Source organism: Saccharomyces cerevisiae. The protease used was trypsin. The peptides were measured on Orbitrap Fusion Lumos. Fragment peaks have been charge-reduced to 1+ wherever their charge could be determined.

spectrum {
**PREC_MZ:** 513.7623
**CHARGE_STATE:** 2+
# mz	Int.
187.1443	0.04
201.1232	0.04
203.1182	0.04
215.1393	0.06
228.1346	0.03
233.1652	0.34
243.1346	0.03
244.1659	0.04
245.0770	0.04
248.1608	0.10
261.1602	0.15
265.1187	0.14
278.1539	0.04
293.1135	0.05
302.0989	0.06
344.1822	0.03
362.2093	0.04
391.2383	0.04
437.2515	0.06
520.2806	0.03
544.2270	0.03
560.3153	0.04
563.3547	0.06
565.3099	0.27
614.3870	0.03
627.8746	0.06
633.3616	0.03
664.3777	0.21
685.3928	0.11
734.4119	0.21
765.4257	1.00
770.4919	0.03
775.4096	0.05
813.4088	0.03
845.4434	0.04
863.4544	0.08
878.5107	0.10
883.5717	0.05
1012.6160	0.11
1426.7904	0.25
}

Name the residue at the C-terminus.
Lysine (K).

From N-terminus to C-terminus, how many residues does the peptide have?
The peptide is 8 residues long.

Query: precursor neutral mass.
1025.510 Da, which is the difference m/z − 1.00728 multiplied by 2.

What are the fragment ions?
278.1539	y2 +MK
391.2383	y3 +L
520.2806	y4 +E
633.3616	y5 +L
734.4119	y6 +T
863.4544	y7 +E
293.1135	b2 +YE
845.4434	y7-18
265.1187	a2

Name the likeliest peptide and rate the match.
- YETLELMK | firm

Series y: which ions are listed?
y2, y3, y4, y5, y6 and y7.